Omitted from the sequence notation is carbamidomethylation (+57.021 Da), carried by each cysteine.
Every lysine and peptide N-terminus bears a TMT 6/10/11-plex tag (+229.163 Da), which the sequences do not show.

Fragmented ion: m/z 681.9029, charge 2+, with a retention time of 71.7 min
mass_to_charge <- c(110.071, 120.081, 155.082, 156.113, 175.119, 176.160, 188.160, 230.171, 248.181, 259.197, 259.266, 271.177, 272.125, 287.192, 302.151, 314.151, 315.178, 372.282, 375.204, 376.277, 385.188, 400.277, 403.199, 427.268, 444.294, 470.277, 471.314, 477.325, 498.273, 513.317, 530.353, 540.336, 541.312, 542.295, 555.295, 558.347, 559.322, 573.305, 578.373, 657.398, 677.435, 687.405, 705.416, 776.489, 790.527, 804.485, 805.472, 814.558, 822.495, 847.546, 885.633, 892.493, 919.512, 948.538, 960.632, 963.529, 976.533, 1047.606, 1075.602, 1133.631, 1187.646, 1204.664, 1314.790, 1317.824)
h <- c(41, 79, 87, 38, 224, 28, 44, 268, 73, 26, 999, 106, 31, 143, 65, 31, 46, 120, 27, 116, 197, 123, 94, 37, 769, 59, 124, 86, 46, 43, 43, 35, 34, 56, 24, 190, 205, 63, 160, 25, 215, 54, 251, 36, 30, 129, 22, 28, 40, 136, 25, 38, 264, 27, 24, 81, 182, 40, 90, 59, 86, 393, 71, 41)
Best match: GIASFVN(+0.98)GVLR (0.99)
Elemental formula: C59[13C]4H104N15[15N]O17; Error: +3.1 ppm; Matched intensity: 51%; Bond coverage: 10 of 10; Order taken from the database: none
Ions assigned: 175.119: y1+; 444.294: y4+; 559.322: y5+; 892.493: y8+; 963.529: y9+; 287.192: b1+; 400.277: b2+; 471.314: b3+; 558.347: b4+; 705.416: b5+; 804.485: b6+; 919.512: b7+; 976.533: b8+; 1075.602: b9+; 271.177: y2-NH3+; 427.268: y4-NH3+; 542.295: y5-NH3+; 540.336: b4-H2O+; 687.405: b5-H2O+; 259.197: a1+; 372.282: a2+; 530.353: a4+; 776.489: a6+; 948.538: a8+; 1047.606: a9+; 272.125: int. VN(+0.98)G; 120.081: imm F; 230.171: tag ion

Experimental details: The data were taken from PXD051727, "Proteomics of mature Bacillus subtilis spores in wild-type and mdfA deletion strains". Organism of origin: Bacillus subtilis PY79. The sample: strain: PY79; material: mature spores; extract: high pH reversed-phase peptide fraction; fraction: 6. Digestion of the proteins employed trypsin. Measured on Orbitrap Fusion.